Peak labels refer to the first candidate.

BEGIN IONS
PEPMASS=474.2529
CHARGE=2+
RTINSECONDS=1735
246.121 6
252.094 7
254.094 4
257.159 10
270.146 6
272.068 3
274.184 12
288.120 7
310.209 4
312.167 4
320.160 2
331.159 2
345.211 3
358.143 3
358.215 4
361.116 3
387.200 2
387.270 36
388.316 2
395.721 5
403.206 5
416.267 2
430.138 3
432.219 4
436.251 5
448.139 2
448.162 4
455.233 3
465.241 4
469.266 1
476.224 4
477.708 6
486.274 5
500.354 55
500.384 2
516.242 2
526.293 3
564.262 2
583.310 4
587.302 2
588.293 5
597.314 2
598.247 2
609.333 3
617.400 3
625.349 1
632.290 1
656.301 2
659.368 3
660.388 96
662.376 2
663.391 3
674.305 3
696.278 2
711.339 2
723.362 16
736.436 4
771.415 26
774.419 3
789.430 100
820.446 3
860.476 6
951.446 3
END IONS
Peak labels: 274.184 -> y2 +VR, 387.270 -> y3 +I, 500.354 -> y4 +I, 660.388 -> y5 +C[Carbamidomethyl], 789.430 -> y6 +E, 860.476 -> y7 +A, 288.120 -> b3 +SAE, 674.305 -> b6 +C[Carbamidomethyl]II, 257.159 -> y2-NH3, 771.415 -> y6-H2O, 430.138 -> b4-H2O, 656.301 -> b6-H2O, 465.241 -> prec-H2O²⁺, 361.116 -> int. AEC[Carbamidomethyl], 486.274 -> int. C[Carbamidomethyl]IIV
Best match: SAEC[Carbamidomethyl]IIVR (confident, 99%)
Calculated monoisotopic mass: 946.4906 Da
Explained intensity: 69%
Cleavages seen: 6 of 7
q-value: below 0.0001
Taxon: Flavobacterium johnsoniae
Residues whose order the peaks leave open: V7-R8

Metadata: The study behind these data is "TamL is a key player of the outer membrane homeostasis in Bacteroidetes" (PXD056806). The specimen is from Flavobacterium johnsoniae. Recorded for this sample: medium: CYE medium. enzyme=trypsin. What were the spectra measured on? timsTOF Pro.